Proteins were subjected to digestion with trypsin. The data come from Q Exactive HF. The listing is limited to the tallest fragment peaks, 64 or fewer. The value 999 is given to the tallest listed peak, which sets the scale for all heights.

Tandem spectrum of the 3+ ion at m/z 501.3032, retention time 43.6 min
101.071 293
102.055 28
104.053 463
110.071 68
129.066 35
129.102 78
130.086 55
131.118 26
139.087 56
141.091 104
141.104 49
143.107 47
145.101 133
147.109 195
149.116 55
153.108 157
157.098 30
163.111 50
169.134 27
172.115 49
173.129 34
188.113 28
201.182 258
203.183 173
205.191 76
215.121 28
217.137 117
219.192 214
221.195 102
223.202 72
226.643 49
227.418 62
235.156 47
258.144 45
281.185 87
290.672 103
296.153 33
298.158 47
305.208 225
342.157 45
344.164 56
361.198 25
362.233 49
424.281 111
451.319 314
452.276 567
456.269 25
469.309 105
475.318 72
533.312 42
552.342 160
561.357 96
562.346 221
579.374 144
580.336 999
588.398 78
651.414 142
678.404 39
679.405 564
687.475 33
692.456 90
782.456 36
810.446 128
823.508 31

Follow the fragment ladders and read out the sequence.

At charge 3+, a precursor m/z of 501.3032 gives a neutral mass of 1500.888 Da.

Reading the y ions from the C-terminus, with water plus a proton (19.018) as the start:
y1 451.319: +432.301 = K(+304.21)
y2 579.374: +128.055 = Q
y3 692.456: +113.082 = L/I
y4 823.508: +131.052 = M
Delta (MH+ - last y): 678.39 = an unread stretch

With a proton (1.007) as the starting point, the b ladder from the N-terminus reads:
b1 452.276: +451.269 = F with the terminal +304.21
b2 580.336: +128.060 = Q
b3 679.405: +99.069 = V
b4 810.446: +131.041 = M
From the final b ion to the whole peptide (MH+ minus water): 673.44 = an unread stretch

So the match is [iTRAQ8plex]-FQVMIQK[iTRAQ8plex], and its mass works out to 1500.895 Da. Note that the steps do not separate L from I.

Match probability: 99%
Peak assignments: 101.071 imm. Q; 104.053 imm. M; 424.281 a1; 451.319 y1; 452.276 b1; 552.342 a2; 562.346 y2-NH3; 579.374 y2; 580.336 b2; 651.414 a3; 679.405 b3; 692.456 y3; 782.456 a4; 810.446 b4; 823.508 y4